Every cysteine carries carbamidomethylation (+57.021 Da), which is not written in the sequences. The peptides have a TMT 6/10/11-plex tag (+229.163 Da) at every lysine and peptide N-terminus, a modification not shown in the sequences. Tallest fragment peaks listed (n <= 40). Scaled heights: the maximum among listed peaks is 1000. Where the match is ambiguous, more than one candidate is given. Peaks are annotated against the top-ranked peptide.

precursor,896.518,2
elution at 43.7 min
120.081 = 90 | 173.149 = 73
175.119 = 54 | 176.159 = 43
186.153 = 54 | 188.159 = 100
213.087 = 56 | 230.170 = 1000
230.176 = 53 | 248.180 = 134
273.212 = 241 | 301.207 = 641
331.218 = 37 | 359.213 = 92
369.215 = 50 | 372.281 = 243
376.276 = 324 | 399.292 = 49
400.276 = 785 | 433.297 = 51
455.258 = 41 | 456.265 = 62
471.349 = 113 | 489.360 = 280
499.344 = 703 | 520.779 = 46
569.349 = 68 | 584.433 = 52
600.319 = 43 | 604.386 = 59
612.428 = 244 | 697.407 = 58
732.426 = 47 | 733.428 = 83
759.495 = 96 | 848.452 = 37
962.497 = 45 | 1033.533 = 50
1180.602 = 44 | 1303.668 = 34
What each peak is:
y1 376.276
y2 489.360
y3 604.386
y4 733.428
y5 848.452
y6 962.497
y7 1033.533
y8 1180.602
b1 301.207
b2 400.276
b3 499.344
b4 612.428
b5 759.495
b10 1303.668
a1 273.212
a2 372.281
a3 471.349
a4 584.433
immonium F 120.081
cleaved tag 230.170
Candidates, best first:
1) AVVIFANDEDIK [firm, 99%]
Modifications: only the fixed ones; Chemical formula: C76[13C]8H136N16[15N]2O24; Bond coverage: 11 of 11; Observed mass: 1791.021 Da; Stretches of unproven order: none

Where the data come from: The sample was taken from Rattus norvegicus. Sample details: material: whole brain. The sample was digested using trypsin. Spectra from Orbitrap Fusion, fragmentation method HCD.